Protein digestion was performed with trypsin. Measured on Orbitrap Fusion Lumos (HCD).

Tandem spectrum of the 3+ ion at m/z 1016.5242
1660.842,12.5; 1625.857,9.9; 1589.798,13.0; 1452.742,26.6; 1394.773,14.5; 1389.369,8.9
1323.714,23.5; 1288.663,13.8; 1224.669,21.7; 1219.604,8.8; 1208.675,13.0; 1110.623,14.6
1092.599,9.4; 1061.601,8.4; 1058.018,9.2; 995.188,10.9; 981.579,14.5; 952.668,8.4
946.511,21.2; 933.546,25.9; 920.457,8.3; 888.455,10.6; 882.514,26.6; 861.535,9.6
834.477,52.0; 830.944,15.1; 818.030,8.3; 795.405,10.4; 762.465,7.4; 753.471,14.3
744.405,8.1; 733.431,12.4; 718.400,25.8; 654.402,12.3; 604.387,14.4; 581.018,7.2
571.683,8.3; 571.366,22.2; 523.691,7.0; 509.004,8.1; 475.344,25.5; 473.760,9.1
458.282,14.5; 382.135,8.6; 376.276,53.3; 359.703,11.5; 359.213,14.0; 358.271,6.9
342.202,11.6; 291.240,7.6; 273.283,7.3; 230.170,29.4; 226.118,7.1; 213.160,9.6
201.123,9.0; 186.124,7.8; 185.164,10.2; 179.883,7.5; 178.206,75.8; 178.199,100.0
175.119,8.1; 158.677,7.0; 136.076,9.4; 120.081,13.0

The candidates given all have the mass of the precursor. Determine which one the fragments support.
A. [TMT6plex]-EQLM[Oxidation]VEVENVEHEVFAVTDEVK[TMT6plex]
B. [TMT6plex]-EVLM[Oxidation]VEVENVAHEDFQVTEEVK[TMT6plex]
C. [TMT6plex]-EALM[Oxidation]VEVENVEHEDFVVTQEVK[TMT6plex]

B, i.e. [TMT6plex]-EVLM[Oxidation]VEVENVAHEDFQVTEEVK[TMT6plex]. The matched b and y ions number 4 for A, 20 for B and 4 for C.

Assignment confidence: 99%
Annotation:
ion	m/z
y1+	376.276
y2+	475.344
y3+	604.387
y4+	733.431
y5+	834.477
y6+	933.546
y7+	1061.601
y8+	1208.675
y10+	1452.742
y11+	1589.798
y11++	795.405
y12+	1660.842
b1+	359.213
b2+	458.282
b3+	571.366
b4+	718.400
b6+	946.511
b9+	1288.663
b14++	920.457
b16++	1058.018
b4-CH4SO+	654.402
b5-CH4SO+	753.471
b6-CH4SO+	882.514
b7-CH4SO+	981.579
b8-CH4SO+	1110.623
b9-CH4SO+	1224.669
b11-CH4SO+	1394.773
prec-CH4SO+++	995.188
VL-CO internal	185.164
VT internal	201.123
VL internal	213.160
HED internal	382.135
imm. F	120.081
whole tag	230.170